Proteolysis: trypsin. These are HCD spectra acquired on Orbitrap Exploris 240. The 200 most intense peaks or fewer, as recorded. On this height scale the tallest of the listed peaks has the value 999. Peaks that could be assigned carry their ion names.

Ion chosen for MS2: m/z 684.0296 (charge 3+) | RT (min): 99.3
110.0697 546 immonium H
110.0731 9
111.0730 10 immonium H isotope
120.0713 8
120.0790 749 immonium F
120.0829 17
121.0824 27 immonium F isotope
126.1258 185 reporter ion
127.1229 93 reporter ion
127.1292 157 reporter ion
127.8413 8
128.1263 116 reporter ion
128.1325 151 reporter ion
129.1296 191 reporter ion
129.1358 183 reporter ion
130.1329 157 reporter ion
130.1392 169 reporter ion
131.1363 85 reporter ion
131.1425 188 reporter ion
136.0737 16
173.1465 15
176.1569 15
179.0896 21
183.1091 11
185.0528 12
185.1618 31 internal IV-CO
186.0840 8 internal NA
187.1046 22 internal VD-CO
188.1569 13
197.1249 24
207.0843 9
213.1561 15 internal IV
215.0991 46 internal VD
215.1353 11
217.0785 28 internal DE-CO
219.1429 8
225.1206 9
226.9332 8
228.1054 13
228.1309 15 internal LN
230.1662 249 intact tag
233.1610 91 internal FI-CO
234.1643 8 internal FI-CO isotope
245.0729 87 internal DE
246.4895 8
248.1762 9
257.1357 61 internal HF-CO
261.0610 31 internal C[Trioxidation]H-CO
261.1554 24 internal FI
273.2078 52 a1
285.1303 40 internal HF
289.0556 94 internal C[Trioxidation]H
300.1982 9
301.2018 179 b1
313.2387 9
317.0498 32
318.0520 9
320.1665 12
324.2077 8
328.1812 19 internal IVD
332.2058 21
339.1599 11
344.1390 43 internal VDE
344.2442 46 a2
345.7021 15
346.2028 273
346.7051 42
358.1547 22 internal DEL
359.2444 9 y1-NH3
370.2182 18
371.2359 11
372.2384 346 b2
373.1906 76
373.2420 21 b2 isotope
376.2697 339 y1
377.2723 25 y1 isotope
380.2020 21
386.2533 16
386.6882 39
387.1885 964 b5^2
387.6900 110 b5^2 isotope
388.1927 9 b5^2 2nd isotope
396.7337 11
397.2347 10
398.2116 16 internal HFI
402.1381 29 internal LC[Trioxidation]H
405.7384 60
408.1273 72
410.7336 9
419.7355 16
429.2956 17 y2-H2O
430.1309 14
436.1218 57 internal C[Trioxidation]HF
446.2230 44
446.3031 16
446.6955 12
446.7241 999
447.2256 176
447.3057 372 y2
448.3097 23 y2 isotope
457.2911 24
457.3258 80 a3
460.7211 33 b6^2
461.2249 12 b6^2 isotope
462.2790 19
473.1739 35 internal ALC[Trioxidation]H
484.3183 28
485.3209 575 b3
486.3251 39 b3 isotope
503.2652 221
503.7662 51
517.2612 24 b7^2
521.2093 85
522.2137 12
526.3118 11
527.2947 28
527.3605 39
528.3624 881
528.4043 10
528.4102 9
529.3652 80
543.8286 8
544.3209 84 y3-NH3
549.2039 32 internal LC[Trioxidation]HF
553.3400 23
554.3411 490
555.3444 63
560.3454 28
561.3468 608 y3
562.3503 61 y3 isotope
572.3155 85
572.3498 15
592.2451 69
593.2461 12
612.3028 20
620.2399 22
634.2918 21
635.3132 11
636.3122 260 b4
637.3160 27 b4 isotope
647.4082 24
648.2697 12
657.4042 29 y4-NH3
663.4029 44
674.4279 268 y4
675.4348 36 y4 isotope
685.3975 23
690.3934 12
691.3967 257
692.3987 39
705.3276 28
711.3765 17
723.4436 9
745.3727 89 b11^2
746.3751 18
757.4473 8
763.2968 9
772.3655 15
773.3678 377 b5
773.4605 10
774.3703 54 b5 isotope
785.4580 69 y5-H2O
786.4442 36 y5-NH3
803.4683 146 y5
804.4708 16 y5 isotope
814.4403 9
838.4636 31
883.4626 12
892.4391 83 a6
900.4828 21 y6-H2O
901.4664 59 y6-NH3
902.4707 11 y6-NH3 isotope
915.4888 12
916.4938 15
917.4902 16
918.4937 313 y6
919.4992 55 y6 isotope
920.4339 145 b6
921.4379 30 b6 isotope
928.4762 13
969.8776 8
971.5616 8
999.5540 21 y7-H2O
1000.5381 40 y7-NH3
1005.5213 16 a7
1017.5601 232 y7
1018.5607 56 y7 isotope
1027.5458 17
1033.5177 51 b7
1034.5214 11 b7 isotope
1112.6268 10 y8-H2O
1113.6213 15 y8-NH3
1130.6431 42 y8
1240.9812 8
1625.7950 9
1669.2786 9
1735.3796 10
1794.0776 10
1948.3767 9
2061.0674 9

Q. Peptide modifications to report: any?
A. Yes, report a TMT 6/10/11-plex tag on the N-terminus, trioxidation on C4 and a TMT 6/10/11-plex tag on K14.

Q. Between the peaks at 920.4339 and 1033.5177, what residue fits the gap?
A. The spacing of 113.0838 matches leucine or isoleucine (L/I), whose residue mass is 113.0841.

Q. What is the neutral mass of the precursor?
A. A neutral mass of 2049.067 Da follows from (m/z − 1.00728) × 3.

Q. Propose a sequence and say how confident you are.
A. [TMT6plex]-AALC[Trioxidation]HFIVDELNAK[TMT6plex]
How sure: 0.90

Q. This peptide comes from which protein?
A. Beta-soluble NSF attachment protein (Napb, P28663), residues 209 to 222.

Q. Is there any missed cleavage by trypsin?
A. The peptide contains none.

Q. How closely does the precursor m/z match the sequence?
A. The deviation from the calculated m/z of 684.0396 is -14.7 ppm.